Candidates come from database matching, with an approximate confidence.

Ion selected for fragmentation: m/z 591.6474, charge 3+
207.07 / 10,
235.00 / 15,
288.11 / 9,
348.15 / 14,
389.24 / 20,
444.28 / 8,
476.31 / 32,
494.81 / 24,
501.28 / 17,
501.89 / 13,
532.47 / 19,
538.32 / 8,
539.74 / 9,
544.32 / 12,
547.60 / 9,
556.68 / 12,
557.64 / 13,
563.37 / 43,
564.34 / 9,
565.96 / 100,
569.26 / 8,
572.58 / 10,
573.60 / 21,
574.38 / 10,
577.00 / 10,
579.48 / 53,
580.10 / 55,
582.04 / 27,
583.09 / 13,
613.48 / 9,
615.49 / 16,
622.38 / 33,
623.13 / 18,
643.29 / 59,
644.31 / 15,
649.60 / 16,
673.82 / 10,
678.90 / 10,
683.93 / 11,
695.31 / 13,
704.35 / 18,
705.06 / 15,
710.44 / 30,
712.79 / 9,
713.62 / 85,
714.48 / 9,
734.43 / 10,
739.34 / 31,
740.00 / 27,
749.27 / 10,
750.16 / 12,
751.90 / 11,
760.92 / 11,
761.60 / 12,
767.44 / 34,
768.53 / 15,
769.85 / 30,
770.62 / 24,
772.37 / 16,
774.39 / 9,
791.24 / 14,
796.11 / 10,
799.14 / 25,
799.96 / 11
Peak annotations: 348.15 = b_3; 389.24 = y_3; 476.31 = y_4; 501.28 = y_9^2; 532.47 = b_10^2; 544.32 = b_5; 563.37 = y_5; 564.34 = y_5 13C; 565.96 = y_10^2; 615.49 = y_11^2; 643.29 = b_6; 644.31 = b_6 13C; 649.60 = b_12^2; 710.44 = y_6; 713.62 = y_13^2; 767.44 = y_7; 768.53 = y_7 13C; 769.85 = y_14^2; 772.37 = b_7
Assignment: AYLPVVESFGFSSTLR, 99%
Modified residues: none; Formula: C83H125N19O24; Calculated mass: 1771.9145 Da; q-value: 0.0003; Source protein: Pre-tRNA nuclear export protein (KIW84_061329, A0A9D4W256); Residues: 771-786; Order not fixed by the main ion series: A1-Y2, P4-V5, S8-F9, T14-R16

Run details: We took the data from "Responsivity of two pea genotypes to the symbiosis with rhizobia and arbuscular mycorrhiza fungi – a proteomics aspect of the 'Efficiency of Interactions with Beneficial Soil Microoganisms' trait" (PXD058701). The sample was sourced from Lathyrus oleraceus. Sample conditions: strain: k-3358 (low responsive); material: root; treatment: non-inoculated control; time: 4 weeks growth; medium: non-sterile soil. The proteins were cleaved with trypsin. Instrument used: LTQ Orbitrap. Fragmentation used: CID. MS2 resolution: low (0.5 m/z tolerance).